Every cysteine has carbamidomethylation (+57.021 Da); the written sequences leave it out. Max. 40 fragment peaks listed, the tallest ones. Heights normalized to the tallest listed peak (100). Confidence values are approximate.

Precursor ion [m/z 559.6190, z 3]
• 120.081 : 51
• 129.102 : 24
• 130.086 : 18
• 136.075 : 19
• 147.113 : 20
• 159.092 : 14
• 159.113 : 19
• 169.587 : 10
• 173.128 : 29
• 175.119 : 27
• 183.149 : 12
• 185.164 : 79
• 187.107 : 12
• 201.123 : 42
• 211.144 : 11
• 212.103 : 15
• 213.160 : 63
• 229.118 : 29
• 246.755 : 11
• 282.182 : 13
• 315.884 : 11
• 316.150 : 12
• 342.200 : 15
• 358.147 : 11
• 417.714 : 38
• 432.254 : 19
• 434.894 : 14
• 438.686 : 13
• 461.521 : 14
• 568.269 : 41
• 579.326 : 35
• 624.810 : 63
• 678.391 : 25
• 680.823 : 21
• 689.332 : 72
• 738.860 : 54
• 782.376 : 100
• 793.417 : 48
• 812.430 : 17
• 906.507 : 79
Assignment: LSVEIWDWDRTTR
Assignment confidence: confident, 99%
PTMs: none
Molecular formula: C75H113N21O23
Matched intensity: 49%
Bond coverage: 7 of 12
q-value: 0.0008
Peak assignments:
• 120.081 : 51 ?
• 129.102 : 24 ?
• 130.086 : 18 ?
• 136.075 : 19 ?
• 147.113 : 20 ?
• 159.092 : 14 W immonium
• 159.113 : 19 SV-CO internal
• 169.587 : 10 ?
• 173.128 : 29 a2
• 175.119 : 27 y1
• 183.149 : 12 ?
• 185.164 : 79 ?
• 187.107 : 12 SV internal
• 201.123 : 42 b2
• 211.144 : 11 ?
• 212.103 : 15 ?
• 213.160 : 63 ?
• 229.118 : 29 VE internal
• 246.755 : 11 ?
• 282.182 : 13 b3-H2O
• 315.884 : 11 ?
• 316.150 : 12 SVE internal
• 342.200 : 15 VEI internal
• 358.147 : 11 ?
• 417.714 : 38 y6^2
• 432.254 : 19 ?
• 434.894 : 14 ?
• 438.686 : 13 ?
• 461.521 : 14 ?
• 568.269 : 41 y8^2
• 579.326 : 35 ?
• 624.810 : 63 y9^2
• 678.391 : 25 ?
• 680.823 : 21 y10-NH3^2
• 689.332 : 72 y10^2
• 738.860 : 54 y11^2
• 782.376 : 100 y12^2
• 793.417 : 48 ?
• 812.430 : 17 ?
• 906.507 : 79 ?

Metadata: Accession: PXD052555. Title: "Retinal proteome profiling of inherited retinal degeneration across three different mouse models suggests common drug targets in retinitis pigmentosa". The specimen is from Mus musculus. Conditions of this sample: material: retina; genotype: wild type; health: healthy; time: postnatal day 38; setting: dark rearing to postnatal day 28, then cyclic light rearing for 9 days; sex: female. The digesting enzyme was trypsin. How were the spectra acquired? On Q Exactive, using HCD.